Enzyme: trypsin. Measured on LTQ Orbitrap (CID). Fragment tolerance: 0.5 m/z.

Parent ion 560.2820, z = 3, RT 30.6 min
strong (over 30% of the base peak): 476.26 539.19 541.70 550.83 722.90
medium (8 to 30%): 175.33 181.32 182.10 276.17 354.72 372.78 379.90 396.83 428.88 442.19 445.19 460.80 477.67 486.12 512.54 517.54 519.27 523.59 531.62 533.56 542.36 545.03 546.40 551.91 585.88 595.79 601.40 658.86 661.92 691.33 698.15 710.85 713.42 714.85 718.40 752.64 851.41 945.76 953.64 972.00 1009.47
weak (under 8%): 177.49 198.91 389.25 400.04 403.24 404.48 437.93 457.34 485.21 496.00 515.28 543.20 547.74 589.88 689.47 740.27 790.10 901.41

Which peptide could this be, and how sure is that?
SM(+15.99)QDPLADM(+15.99)LTRIR (0.99)

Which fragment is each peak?
y(1): 175.33
b(8)-H2O++: 428.88
b(8)++: 437.93
y(7)++: 460.80
y(13)+++: 531.62
y(10)++: 601.40
y(12)++: 722.90

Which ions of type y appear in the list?
y1, y7, y10, y12 and y13.

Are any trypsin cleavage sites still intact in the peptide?
Yes, 1: after R12.